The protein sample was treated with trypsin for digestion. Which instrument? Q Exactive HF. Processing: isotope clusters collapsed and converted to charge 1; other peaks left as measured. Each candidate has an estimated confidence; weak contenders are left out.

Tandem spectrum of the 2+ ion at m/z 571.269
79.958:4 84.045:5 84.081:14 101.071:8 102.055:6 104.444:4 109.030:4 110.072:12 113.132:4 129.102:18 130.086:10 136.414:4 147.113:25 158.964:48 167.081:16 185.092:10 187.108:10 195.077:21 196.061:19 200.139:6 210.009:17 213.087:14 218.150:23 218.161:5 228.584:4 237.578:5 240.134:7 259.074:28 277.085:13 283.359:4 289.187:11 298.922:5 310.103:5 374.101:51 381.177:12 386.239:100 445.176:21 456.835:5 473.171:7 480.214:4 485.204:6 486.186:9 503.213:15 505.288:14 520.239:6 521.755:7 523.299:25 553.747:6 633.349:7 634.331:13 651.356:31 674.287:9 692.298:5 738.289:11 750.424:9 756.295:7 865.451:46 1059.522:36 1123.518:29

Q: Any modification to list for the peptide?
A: Yes. To report: oxidation on M2.

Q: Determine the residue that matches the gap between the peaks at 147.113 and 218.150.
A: Taking the difference yields 71.037, in agreement with alanine (A), residue mass 71.037.

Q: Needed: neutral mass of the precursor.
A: 1140.523 Da. Working: subtract the proton mass 1.00728 from the m/z, then multiply by 2.

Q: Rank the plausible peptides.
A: {"EM(ox)DVQHPAAK": "99%"}

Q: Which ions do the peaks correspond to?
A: y4 = 386.239, b3-H2O = 374.101, y8 = 865.451, y6 = 651.356, b2-H2O = 259.074, y1 = 147.113, y5 = 523.299, y2 = 218.150, y1-H2O = 129.102, b2-CH4SO = 213.087, immonium K-NH3 = 84.081, b2 = 277.085, y6-NH3 = 634.331, immonium H = 110.072, b6-H2O = 738.289, y3 = 289.187, y1-NH3 = 130.086, y7 = 750.424, immonium Q = 101.071, b4-H2O = 473.171, PAA internal = 240.134, b6 = 756.295, y2-H2O = 200.139, a1 = 102.055, b6-CH4SO = 692.298, immonium E-H2O = 84.045

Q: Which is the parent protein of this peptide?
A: Thermosome subunit (ths, A0A2K5ANY4), residues 76 to 85.

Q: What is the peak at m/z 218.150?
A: The ion y2 gives the peak at m/z 218.150; it corresponds to the last 2 residues (AK), charge 1+.

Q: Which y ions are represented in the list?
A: y1, y2, y3, y4, y5, y6, y7 and y8.